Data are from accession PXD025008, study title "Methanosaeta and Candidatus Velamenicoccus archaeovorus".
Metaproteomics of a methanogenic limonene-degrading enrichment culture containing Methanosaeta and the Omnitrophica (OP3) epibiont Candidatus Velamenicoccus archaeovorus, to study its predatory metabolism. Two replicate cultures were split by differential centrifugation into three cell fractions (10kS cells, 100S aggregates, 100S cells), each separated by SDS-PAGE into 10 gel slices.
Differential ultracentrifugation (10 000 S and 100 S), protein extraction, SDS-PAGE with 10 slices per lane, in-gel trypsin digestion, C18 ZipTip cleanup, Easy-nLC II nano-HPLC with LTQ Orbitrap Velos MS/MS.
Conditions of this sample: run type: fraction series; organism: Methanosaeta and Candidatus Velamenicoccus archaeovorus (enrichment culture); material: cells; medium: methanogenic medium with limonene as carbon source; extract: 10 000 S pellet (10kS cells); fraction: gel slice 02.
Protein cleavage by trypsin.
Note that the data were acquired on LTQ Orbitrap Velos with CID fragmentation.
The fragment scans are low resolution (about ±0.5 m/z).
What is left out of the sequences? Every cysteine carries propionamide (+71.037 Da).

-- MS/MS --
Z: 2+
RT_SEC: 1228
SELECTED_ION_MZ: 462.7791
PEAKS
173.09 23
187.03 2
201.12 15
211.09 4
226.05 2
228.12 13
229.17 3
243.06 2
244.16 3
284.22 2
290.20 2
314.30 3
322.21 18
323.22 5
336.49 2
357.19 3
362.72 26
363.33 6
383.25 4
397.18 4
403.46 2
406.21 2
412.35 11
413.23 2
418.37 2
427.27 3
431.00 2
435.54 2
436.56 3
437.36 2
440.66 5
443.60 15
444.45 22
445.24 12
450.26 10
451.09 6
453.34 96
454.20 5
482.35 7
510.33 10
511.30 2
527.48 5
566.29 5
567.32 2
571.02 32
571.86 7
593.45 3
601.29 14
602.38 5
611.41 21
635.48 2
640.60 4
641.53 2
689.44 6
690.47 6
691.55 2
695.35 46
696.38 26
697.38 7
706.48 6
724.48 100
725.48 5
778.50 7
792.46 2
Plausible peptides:
#1 TVIEVVHK | almost certain, 99%
PTMs: none | Monoisotopic mass: 923.5440 Da | Intensity explained: 49% | Backbone bonds with an ion: 7 of 7 | Observed mass: 923.544 Da
Fragment assignments: 173.09 a2+, 201.12 b2+, 284.22 y2+, 314.30 b3+, 362.72 y6++, 383.25 y3+, 412.35 y7++, 453.34 parent-H2O++, 482.35 y4+, 593.45 y5-H2O+, 611.41 y5+, 706.48 y6-H2O+, 724.48 y6+, 725.48 y6+ 13C, 778.50 b7+